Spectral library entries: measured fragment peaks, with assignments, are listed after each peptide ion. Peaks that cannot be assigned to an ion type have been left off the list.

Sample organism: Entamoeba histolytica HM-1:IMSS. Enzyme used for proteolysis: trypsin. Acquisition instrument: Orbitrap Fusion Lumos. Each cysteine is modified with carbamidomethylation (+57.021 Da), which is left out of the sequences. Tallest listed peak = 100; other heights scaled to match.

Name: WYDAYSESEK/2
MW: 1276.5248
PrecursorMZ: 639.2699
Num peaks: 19
136.076 36 imm(Y)
147.113 21 y1
159.092 100 imm(W)
217.082 7 internal-SE
258.144 7 y2-H2O
276.155 9 y2
322.155 53 a2
350.135 7 internal-YDA
363.187 32 y3
465.178 6 b3
474.220 5 y4-H2O
492.231 10 y4
579.261 38 y5
630.757 5 p-NH3 2+
742.323 27 y6
813.361 36 y7
910.378 8 y8-H2O
928.388 93 y8
1091.451 51 y9
Reliability: almost certain

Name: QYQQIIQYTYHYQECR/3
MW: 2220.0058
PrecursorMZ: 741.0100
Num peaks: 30
175.119 26 y1
242.150 50 internal-QI
257.125 32 internal-QQ
264.134 65 a2
274.119 33 b2-H2O
275.103 43 b2-NH3
292.129 44 b2
335.149 36 y2
403.161 67 b3-NH3
420.188 31 b3
446.690 47 y6 2+
531.218 25 b4-NH3
578.746 22 y8 2+
592.250 43 y4
643.320 22 b5-H2O
660.278 46 y9 2+
715.300 24 y10-H2O 2+
715.796 54 y10-NH3 2+
724.300 42 y10 2+
735.005 33 p-H2O 3+
735.340 62 p-NH3 3+
755.314 100 y5
780.849 65 y11 2+
892.371 82 y6
956.938 24 y14-NH3 2+
1055.436 60 y7
1156.482 64 y8
1319.548 68 y9
1447.605 36 y10
1560.692 24 y11
Reliability: almost certain